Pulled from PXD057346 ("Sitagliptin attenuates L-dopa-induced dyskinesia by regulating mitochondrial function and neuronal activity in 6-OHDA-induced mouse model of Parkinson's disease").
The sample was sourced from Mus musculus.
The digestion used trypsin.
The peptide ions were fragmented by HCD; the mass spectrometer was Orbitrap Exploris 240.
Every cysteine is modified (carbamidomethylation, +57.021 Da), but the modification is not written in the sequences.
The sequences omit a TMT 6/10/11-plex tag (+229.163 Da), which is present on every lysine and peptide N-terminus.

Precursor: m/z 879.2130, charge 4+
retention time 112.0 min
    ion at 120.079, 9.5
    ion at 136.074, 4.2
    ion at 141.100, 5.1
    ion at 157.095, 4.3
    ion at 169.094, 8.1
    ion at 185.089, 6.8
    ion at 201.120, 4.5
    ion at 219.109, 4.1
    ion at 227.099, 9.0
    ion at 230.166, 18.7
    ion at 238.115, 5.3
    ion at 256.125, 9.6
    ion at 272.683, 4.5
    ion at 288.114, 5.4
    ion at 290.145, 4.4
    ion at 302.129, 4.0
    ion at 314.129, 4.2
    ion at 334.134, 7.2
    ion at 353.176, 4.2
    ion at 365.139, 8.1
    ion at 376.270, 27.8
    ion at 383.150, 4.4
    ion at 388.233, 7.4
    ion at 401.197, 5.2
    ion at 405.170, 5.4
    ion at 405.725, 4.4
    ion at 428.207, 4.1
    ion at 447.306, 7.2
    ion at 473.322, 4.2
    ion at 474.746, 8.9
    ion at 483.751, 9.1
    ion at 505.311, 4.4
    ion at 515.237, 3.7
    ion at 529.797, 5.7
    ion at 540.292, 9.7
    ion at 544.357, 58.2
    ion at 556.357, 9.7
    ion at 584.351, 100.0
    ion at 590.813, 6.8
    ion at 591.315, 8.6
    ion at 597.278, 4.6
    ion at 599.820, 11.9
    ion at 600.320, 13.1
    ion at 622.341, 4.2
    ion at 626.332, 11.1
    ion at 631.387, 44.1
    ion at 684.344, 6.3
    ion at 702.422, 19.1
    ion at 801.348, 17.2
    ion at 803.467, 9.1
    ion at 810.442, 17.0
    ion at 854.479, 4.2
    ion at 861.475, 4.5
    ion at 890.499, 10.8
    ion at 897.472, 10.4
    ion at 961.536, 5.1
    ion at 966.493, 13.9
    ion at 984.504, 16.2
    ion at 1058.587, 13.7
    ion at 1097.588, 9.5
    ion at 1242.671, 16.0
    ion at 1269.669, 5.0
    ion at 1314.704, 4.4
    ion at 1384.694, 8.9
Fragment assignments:
y1 +K	376.270
y2 +A	447.306
y3 +P	544.357
y3++	272.683
y4 +S	631.387
y5 +A	702.422
y6 +T	803.467
y7 +S	890.499
y8 +A	961.536
y9 +P	1058.587
y9++	529.797
y11 +PS	1242.671
b2 +AS	388.233
b4 +PV	584.351
b6 +PE	810.442
b7 +S	897.472
b8 +S	984.504
b9 +L	1097.588
b11 +TA	1269.669
b12 +D	1384.694
b8-H2O	966.493
a4	556.357
internal AP-CO	141.100
internal SP-CO	157.095
internal AP	169.094
internal SP	185.089
internal SL	201.120
internal AF	219.109
internal PE	227.099
internal APS-H2O	238.115
internal APS	256.125
internal TAD	288.114
internal AFA	290.145
internal SVD	302.129
internal PES	314.129
internal DAF	334.134
internal APSP	353.176
internal LTAD	401.197
internal DAFA	405.170
internal PASTA	428.207
internal PASTAS	515.237
internal PVPESS	597.278
imm. F	120.079
tag ion	230.166
Likeliest peptide: ASPVPESSLTADLLSVDAFAAPSPASTASPAK
Reliability: confident, 99%
Could also be: none
Mass error: -12.1 ppm | Share of listed intensity explained: 79% | Source protein: Clathrin coat assembly protein AP180 (Snap91, Q61548) | Residues: 599-630 | Protein's organism: Mus musculus